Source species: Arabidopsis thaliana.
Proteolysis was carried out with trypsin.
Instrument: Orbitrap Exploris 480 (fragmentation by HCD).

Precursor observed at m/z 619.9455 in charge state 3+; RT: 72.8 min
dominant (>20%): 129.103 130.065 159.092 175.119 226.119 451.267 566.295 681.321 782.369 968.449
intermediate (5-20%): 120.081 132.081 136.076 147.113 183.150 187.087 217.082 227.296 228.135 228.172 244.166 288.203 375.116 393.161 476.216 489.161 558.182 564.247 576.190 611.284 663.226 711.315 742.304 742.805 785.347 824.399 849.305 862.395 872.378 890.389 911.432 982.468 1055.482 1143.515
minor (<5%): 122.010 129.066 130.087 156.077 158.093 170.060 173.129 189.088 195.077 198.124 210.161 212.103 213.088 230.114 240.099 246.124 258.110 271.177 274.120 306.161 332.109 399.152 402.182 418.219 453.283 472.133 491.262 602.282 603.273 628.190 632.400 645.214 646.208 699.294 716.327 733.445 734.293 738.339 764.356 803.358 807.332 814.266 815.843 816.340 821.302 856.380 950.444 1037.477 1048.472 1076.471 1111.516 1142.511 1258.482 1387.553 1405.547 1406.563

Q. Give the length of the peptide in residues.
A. A total of 15 residues.

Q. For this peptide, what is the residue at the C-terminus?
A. Arginine, R.

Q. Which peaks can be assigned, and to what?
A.
mz,ion
175.119,y(1)
288.203,y(2)
451.267,y(3)
566.295,y(4)
681.321,y(5)
782.369,y(6)
968.449,y(7)
1055.482,y(8)
1142.511,y(9)
1405.547,y(11)
815.843,y(13) 2+
228.172,b(2)
453.283,b(4)
602.282,b(5)
716.327,b(6)
803.358,b(7)
402.182,b(7) 2+
890.389,b(8)
1076.471,b(9)
158.093,y(1)-NH3
271.177,y(2)-NH3
764.356,y(6)-H2O
950.444,y(7)-H2O
476.216,y(7)-NH3 2+
1037.477,y(8)-H2O
1387.553,y(11)-H2O
807.332,y(13)-NH3 2+
210.161,b(2)-H2O
699.294,b(6)-NH3
785.347,b(7)-H2O
872.378,b(8)-H2O
862.395,a(8)
1048.472,a(9)
189.088,internal TD-CO
198.124,internal PQ-CO
217.082,internal TD
226.119,internal PQ
246.124,internal SW-CO
274.120,internal SW
332.109,internal TDD
375.116,internal PQC[Methylthio]
489.161,internal PQC[Methylthio]N
576.190,internal PQC[Methylthio]NS
663.226,internal PQC[Methylthio]NSS
136.076,imm Y
159.092,imm W
816.340,y(13) 2+ isotope

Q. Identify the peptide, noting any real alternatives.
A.
1) KVPQC[Methylthio]NSSWTDDYIR	0.99

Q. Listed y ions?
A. y1, y2, y3, y4, y5, y6, y7, y8, y9, y11 and y13.

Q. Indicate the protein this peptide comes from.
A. Dihydrolipoyllysine-residue acetyltransferase component 3 of pyruvate dehydrogenase complex, mitochondrial (At1g54220, Q5M729), residues 381 to 395; number of other genes with the same peptide: 1.